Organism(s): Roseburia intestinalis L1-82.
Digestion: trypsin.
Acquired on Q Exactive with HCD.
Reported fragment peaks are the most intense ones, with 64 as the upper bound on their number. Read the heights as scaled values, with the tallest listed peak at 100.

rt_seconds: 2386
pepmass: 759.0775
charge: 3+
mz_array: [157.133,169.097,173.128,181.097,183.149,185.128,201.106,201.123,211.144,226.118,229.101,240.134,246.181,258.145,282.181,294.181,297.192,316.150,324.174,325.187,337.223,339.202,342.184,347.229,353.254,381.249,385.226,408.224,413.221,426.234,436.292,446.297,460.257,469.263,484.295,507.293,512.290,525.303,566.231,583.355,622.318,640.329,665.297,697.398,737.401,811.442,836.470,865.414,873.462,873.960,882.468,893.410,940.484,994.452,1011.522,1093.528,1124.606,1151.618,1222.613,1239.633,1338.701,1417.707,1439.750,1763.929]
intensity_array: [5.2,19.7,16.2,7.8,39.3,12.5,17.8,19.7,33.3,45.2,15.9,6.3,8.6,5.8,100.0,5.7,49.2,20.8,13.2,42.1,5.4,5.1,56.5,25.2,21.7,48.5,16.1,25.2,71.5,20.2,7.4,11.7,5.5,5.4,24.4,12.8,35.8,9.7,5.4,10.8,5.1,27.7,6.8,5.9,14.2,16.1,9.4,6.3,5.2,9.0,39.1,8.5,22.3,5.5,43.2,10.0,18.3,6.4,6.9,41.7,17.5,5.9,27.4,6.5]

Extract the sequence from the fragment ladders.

The neutral mass is 2274.211 Da for the 3+ precursor at m/z 759.0775.

In the y series, reading runs from the C-terminus and begins at water plus a proton (19.018):
y2 246.181: +227.163 = maybe K + V; order not shown
y3 347.229: +101.048 = T
y4 446.297: +99.068 = V
y5 583.355: +137.058 = H
y6 697.398: +114.043 = N
y7 811.442: +114.044 = N
y8 940.484: +129.042 = E
y9 1011.522: +71.038 = A
y10 1124.606: +113.084 = L/I
y11 1239.633: +115.027 = D
y12 1338.701: +99.068 = V
y13 1439.750: +101.049 = T
y 1763.929: +324.179 = unidentified residues
MH+ minus the last y ion: 511.29 = unidentified residues

b ladder, read from the N-terminal end, beginning with a proton (1.007):
b2 229.101: +228.094 = maybe D + L/I, or E + V, or M + P, or N + N; order not shown
b3 342.184: +113.083 = L/I
b4 413.221: +71.037 = A
b5 512.290: +99.069 = V
b 737.401: +225.111 = maybe P + Q; order not shown
b 836.470: +99.069 = V
b 1151.618: +315.148 = unidentified residues

Together the steps give {228.094}LAV{225.111}VTVDLAENNHVT{227.163}, with each open stretch written as its mass. L is written for L/I.

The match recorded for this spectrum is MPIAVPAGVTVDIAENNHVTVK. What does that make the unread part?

- MP: calculated 228.093, observed 228.094
- PAG: calculated 225.111, observed 225.111
- VK: calculated 227.163, observed 227.163
Peptide mass: 2274.204 Da (calculated).

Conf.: high
Assignments: int. IA-CO at 157.133, int. PA at 169.097, int. VT-CO at 173.128, int. PI-CO at 183.149, int. IA at 185.128, a2 at 201.106, int. VT at 201.123, int. PI at 211.144, int. PAG at 226.118, b2 at 229.101, int. GVT-H2O at 240.134, y2 at 246.181, int. GVT at 258.145, int. PIA at 282.181, int. TVD at 316.150, b3-H2O at 324.174, int. VPAG at 325.187, int. AVPA at 339.202, b3 at 342.184, y3 at 347.229, int. PIAV at 381.249, a4 at 385.226, b4 at 413.221, int. PAGVT at 426.234, y4 at 446.297, a5 at 484.295, b5 at 512.290, int. PAGVTV at 525.303, y5 at 583.355, y6 at 697.398, b8 at 737.401, y7 at 811.442, b9 at 836.470, y17-H2O(2+) at 873.462, y17-NH3(2+) at 873.960, y17(2+) at 882.468, y8 at 940.484, y9 at 1011.522, y10 at 1124.606, b12 at 1151.618, y11-NH3 at 1222.613, y11 at 1239.633, y12 at 1338.701, y13 at 1439.750, y17 at 1763.929